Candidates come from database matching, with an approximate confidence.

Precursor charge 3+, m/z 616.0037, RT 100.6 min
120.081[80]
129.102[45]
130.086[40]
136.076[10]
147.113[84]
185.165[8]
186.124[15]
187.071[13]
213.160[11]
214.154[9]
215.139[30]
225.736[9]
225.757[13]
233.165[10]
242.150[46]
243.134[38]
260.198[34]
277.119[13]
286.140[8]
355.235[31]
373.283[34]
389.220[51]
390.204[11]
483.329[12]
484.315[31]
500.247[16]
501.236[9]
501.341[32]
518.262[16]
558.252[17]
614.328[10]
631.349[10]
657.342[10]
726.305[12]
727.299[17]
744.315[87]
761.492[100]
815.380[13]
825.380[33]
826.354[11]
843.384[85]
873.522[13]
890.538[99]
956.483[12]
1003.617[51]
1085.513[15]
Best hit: GKENEGEVLEFLQLIK (very strong, 99%)
Mods: none; Formula: C83H136N20O27; Theoretical neutral mass: 1844.9884 Da; Matched intensity: 91%; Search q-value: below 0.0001
Ion assignments: {"F immonium": 120.08, "y1-18": 129.10, "y1-17": 130.09, "y1": 147.11, "int. VL-28": 185.17, "b2": 186.12, "int. EG": 187.07, "int. VL": 213.16, "int. LQ-28": 214.15, "int. LE-28": 215.14, "int. LQ": 242.15, "int. LE": 243.13, "y2": 260.20, "int. EF": 277.12, "int. GEV": 286.14, "int. LQL": 355.24, "y3": 373.28, "int. FLQ": 389.22, "int. LEF": 390.20, "y4-18": 483.33, "y4-17": 484.32, "y4": 501.34, "int. EFLQ": 518.26, "b5": 558.25, "b7-18": 726.31, "b7-17": 727.30, "b7": 744.32, "y6": 761.49, "b8-18": 825.38, "b8-17": 826.35, "b8": 843.38, "y7": 890.54, "b9": 956.48, "y8": 1003.62, "b10": 1085.51}

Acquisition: The sample originates from Solanum lycopersicum. Proteolytic enzyme: trypsin. The instrument in this experiment was Q Exactive.